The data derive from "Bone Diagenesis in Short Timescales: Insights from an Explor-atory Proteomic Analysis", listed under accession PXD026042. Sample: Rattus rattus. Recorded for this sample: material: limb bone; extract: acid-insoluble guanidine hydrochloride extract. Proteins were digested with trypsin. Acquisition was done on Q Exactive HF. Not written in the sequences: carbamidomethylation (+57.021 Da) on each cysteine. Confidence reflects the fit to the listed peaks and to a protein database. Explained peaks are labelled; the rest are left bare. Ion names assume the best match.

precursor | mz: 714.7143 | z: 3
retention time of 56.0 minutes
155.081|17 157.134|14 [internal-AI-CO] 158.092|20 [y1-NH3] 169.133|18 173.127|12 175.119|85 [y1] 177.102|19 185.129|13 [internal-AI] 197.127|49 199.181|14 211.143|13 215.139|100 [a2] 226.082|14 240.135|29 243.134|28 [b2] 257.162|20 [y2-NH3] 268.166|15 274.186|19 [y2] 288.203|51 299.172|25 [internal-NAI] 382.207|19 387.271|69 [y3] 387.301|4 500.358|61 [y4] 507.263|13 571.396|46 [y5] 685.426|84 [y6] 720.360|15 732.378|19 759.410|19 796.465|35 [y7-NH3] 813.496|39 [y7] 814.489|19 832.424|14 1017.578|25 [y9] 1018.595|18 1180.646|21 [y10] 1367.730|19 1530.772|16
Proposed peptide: ELYEKLGEYGFQNAILVR (0.99)
Mods: none | Elemental formula: C99H152N24O29 | Calculated mass: 2141.1157 Da | Backbone bonds with an ion: 10 of 17 | Neutral mass: 2141.121 Da | Stretches of unproven order: E1-L2, Y3-E8, G10-F11